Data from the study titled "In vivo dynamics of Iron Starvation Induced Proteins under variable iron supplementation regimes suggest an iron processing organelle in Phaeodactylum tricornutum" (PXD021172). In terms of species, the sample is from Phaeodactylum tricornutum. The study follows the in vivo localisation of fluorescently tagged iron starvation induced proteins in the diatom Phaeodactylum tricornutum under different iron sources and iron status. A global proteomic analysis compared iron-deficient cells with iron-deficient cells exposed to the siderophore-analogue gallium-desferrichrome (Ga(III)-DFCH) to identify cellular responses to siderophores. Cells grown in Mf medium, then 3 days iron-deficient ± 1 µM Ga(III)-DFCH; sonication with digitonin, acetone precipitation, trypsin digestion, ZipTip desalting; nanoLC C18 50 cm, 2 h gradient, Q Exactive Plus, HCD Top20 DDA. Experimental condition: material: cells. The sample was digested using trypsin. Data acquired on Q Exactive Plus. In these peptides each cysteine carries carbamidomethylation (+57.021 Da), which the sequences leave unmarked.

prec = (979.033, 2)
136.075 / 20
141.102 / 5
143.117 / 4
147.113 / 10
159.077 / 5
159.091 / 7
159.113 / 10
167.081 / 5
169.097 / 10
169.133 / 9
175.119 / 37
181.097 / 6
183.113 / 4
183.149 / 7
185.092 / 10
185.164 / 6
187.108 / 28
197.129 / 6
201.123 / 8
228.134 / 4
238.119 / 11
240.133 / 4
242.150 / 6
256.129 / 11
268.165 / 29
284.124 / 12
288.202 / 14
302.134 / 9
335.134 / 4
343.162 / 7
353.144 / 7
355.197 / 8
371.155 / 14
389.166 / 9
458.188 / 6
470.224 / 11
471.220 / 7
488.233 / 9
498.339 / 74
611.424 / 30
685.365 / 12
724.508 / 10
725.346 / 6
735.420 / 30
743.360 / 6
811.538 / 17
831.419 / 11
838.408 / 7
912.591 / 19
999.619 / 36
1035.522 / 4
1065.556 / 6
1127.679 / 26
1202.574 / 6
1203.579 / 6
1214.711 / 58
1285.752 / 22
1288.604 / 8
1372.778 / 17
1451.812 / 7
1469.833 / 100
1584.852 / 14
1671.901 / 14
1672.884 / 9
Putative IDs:
1) VSVSDPSASQSTSILPLIR: high, 99%
Mods: none
Chemical formula: C84H145N23O30
Calculated mass: 1956.0528 Da
Bond coverage: 16 of 18
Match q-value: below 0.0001
Protein: UDENN domain-containing protein (PHATRDRAFT_42592, B7FNV0)
Position in protein: 376-394
Measured neutral mass: 1956.051 Da
Peak annotations: 159.08 int SA | 159.11 a2 | 167.08 int PS-H2O | 169.10 b2-H2O | 175.12 y1 | 183.11 int SI-H2O | 185.09 int PS | 187.11 b2 | 201.12 int SI | 238.12 int PSA-H2O | 256.13 int PSA | 268.17 b3-H2O | 284.12 int VSD-H2O | 288.20 y2 | 302.13 int VSD | 343.16 int PSAS | 355.20 b4-H2O | 371.16 int DPSA | 389.17 int SVSD | 470.22 b5-H2O | 471.22 int PSASQ | 488.23 b5 | 498.34 y4 | 611.42 y5 | 724.51 y6 | 725.35 b8-H2O | 735.42 y14 2+ | 743.36 b8 | 811.54 y7 | 912.59 y8 | 999.62 y9 | 1127.68 y10 | 1214.71 y11 | 1285.75 y12 | 1372.78 y13 | 1451.81 y14-H2O | 1469.83 y14 | 1584.85 y15 | 1671.90 y16